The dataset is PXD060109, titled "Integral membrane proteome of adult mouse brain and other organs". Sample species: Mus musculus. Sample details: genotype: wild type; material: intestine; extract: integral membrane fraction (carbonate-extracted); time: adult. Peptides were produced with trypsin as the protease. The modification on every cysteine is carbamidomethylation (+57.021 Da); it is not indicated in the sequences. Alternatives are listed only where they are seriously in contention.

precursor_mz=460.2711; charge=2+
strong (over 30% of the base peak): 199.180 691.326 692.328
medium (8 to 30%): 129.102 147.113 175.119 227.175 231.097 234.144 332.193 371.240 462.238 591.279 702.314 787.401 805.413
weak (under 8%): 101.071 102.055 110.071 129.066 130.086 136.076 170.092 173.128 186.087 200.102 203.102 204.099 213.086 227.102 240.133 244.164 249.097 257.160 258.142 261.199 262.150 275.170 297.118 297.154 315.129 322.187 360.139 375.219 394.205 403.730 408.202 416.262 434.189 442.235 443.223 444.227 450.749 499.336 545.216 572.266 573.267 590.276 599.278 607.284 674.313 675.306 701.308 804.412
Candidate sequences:
#1 LGSYKPVR (prob. 0.90)
Chemical formula: C42H70N12O11
Mass error: -1.1 ppm
Intensity explained: 9%
Bonds covered: 6 of 7
From protein: Endoplasmic reticulum-Golgi intermediate compartment protein 2 (Ergic2, Q9CR89)
Position in protein: 349-356
Protein's organism: Mus musculus
Order not fixed by the main ion series: P6-V7
Matched peaks:
Y immonium: 136.08
y1: 175.12
b3-18: 240.13
y2-17: 257.16
b3: 258.14
y3: 371.24
y6^2: 375.22
y7^2: 403.73
y4: 499.34